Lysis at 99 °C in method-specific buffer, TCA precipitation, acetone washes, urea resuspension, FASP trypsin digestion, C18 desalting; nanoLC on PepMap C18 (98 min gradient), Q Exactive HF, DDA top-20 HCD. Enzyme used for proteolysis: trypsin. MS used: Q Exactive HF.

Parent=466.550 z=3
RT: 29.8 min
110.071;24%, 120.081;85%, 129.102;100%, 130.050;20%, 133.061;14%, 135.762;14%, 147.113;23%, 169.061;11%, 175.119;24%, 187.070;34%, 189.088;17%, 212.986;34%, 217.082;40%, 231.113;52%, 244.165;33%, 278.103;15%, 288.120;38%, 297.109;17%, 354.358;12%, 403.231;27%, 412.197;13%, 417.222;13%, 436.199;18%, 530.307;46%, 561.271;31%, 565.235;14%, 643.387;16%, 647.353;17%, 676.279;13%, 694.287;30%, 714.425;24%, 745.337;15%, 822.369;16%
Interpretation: EFGELKEETC(cam)R
Estimated confidence: very strong, 99%
Mods: carbamidomethylation on C10; Calculated monoisotopic mass: 1396.6293 Da; Share of listed intensity explained: 26%; Backbone bonds with an ion: 6 of 10; Protein: UPF0304 protein YfbU (yfbU, Q8XCV1); Measured neutral mass: 1396.628 Da; Residues whose order the peaks leave open: E1-F2, G3-L5, T9-C10
Annotated peaks:
  120.08 imm F
  175.12 y1
  436.20 y3
  561.27 y9^2+
  565.24 y4
  676.28 y5-H2O
  694.29 y5
  822.37 y6